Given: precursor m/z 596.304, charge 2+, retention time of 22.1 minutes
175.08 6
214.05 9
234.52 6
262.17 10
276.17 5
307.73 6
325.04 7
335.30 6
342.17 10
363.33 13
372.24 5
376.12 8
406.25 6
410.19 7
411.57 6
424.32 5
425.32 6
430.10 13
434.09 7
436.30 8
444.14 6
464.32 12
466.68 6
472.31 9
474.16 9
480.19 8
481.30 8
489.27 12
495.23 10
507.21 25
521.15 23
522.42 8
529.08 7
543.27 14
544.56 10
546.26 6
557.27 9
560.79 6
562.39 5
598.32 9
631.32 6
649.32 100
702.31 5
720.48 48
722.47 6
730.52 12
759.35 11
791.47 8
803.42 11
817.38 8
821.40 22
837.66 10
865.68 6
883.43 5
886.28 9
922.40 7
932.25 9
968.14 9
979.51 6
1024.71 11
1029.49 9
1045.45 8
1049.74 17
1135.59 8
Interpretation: APTTTAGASASTR
Match confidence: very high
Close rivals: none found
Modifications: none
Chemical formula: C47H82N16O20
Theoretical neutral mass: 1190.5891 Da
Explained intensity: 41%
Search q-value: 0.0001
From protein: Rab5b (Rab5b, A1KXP5)
Protein positions: 7-19
Protein's organism: Leishmania donovani
Interpreted peaks: y1 at 175.08, y2 at 276.17, y3 at 363.33, y4 at 434.09, a5 at 444.14, b5 at 472.31, y5 at 521.15, b6 at 543.27, y12(2+) at 560.79, y7-H2O at 631.32, y7 at 649.32, y8-H2O at 702.31, y8 at 720.48, y9-H2O at 803.42, y9 at 821.40, y10 at 922.40

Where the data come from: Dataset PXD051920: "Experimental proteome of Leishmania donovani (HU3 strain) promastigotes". The specimen is from Leishmania donovani. Conditions of this sample: strain: HU3; material: promastigote cells; time: mid-logarithmic growth phase; medium: RPMI with 10% fetal bovine serum and hemin. Digestion enzyme: trypsin. The spectra were recorded on LTQ Orbitrap Velos. Fragment tolerance: 0.5 m/z.